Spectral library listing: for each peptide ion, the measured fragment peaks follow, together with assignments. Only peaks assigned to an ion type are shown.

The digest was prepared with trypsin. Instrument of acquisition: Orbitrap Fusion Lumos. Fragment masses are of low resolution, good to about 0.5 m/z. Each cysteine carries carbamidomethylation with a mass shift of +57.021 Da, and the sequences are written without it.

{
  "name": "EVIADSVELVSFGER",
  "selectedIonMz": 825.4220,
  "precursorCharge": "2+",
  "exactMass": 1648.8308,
  "mzs": [342.5,361.5,413.5,508.5,510.4,528.4,578.4,595.5,597.5,615.5,694.5,714.5,807.6,843.6,918.6,936.6,956.6,1035.7,1104.7,1122.7,1219.7,1237.7,1290.7,1308.7,1403.7,1421.8],
  "intensities": [10,5,4,7,4,4,3,37,6,7,27,4,30,6,5,72,3,31,4,58,7,78,8,100,3,35],
  "annotation": ["b3","y3","b4","y4","b5-H2O","b5","y5-NH3","y5","b6-H2O","b6","y6","b7","y7","b8","y8-H2O","y8","b9","y9","y10-H2O","y10","y11-H2O","y11","y12-H2O","y12","y13-H2O","y13"]
}
Assignment confidence: almost certain

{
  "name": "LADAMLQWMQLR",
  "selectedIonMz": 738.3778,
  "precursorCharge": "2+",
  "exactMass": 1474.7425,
  "mzs": [175.3,185.3,288.3,300.3,343.4,371.3,399.4,416.4,431.3,474.4,502.3,547.4,615.5,716.5,733.5,743.5,843.5,844.5,861.5,929.5,957.6,974.6,1088.6,1105.6,1176.7,1274.6,1291.7,1362.7],
  "intensities": [6,7,6,20,7,13,5,12,9,5,13,23,6,6,61,5,4,14,93,8,8,100,5,61,30,4,55,17],
  "annotation": ["y1","b2","y2","b3","a4","b4","y3-NH3","y3","y6++","a5","b5","y4","b6","y5-NH3","y5","b7","y6-H2O","y6-NH3","y6","b8","y7-NH3","y7","y8-NH3","y8","y9","y10-NH3","y10","y11"]
}
Assignment confidence: almost certain